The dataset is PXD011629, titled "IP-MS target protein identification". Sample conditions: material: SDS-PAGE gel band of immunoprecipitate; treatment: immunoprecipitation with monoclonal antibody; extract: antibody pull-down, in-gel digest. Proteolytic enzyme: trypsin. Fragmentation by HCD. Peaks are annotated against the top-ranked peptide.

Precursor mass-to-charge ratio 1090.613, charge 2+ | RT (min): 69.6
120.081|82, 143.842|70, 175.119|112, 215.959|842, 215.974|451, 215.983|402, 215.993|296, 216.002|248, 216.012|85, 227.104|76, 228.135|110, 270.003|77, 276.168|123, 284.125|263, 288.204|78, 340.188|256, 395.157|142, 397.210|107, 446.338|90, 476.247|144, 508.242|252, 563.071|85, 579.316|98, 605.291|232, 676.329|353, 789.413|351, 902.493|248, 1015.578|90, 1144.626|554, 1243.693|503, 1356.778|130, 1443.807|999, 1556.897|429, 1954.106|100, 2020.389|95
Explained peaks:
175.119: y1 +R
276.168: y2 +T
476.247: y4 +AE
605.291: y5 +E
676.329: y6 +A
789.413: y7 +L
902.493: y8 +I
1015.578: y9 +L
1144.626: y10 +E
1243.693: y11 +V
1356.778: y12 +L
1443.807: y13 +S
1556.897: y14 +I
228.135: b2 +VQ
227.104: int. PE
284.125: int. GPE
340.188: int. PEL
397.210: int. GPEL
Top hit: VQGPELISLVELILAEAETR (prob. 99%)
PTMs: none
Chemical formula: C97H166N24O32
Backbone bonds with an ion: 14 of 19
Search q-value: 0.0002
Observed mass: 2179.211 Da
Order not shown by the fragments: V1-Q2, G3-L6, A17-E18